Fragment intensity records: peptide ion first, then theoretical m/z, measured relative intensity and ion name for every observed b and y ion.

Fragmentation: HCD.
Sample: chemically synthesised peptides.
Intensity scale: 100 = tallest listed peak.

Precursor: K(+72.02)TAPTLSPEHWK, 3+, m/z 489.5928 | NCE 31
147.11	100	y1
187.11	20	b3(2+)
300.15	9	y4(2+)
302.17	31	b2
333.19	19	y2
348.68	35	y5(2+)
373.21	80	b3
386.22	9	b7(2+)
392.19	31	y6(2+)
470.25	52	y3
470.26	52	b4
499.26	2	y8(2+)
499.26	2	b9(2+)
547.79	20	y9(2+)
567.79	5	b10(2+)
571.31	29	b5
599.29	14	y4
633.83	11	y11(2+)
660.83	5	b11(2+)
684.39	9	b6
696.35	80	y5
783.38	45	y6
868.48	1	b8
896.46	3	y7
997.51	5	y8
997.52	5	b9
1094.56	4	y9

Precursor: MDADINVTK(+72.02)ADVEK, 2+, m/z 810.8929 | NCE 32
147.11	31	y1
247.07	86	b2
276.16	22	y2
318.11	34	b3
375.22	19	y3
433.14	100	b4
490.25	45	y4
546.22	20	b5
561.29	45	y5
594.83	1	y10(2+)
660.27	13	b6
745.37	6	y13(2+)
759.33	7	b7
761.40	35	y6
860.38	8	b8
862.45	94	y7
961.52	35	y8
1060.50	2	b9
1075.56	97	y9
1131.54	2	b10
1188.65	24	y10
1303.67	26	y11
1374.71	13	y12
1489.74	7	y13

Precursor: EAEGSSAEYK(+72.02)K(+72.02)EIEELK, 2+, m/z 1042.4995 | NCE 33
147.11	28	y1
201.09	52	b2
260.20	46	y2
330.13	14	b3
387.15	8	b4
389.24	23	y3
474.18	5	b5
518.28	64	y4
561.22	7	b6
580.82	3	y8(2+)
631.37	54	y5
632.25	6	b7
662.36	3	y9(2+)
760.41	68	y6
761.29	8	b8
960.52	100	y7
1124.47	4	b10
1160.64	74	y8
1323.70	78	y9
1452.75	51	y10
1523.78	37	y11
1610.82	26	y12
1697.85	7	y13
1754.87	16	y14

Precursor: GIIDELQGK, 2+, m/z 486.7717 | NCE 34
147.11	63	y1
171.11	31	b2
204.13	26	y2
332.19	30	y3
445.28	20	y4
574.32	27	y5
689.35	100	y6
802.43	71	y7

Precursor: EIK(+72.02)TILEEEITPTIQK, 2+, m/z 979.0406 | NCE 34
147.11	19	y1
243.13	22	b2
275.17	26	y2
388.26	14	y3
443.25	26	b3
586.36	100	y5
657.38	7	b5
687.40	32	y6
800.49	8	y7
929.53	8	y8
1028.55	5	b8
1058.57	8	y9
1187.62	15	y10
1300.70	17	y11
1413.78	6	y12
1514.83	5	y13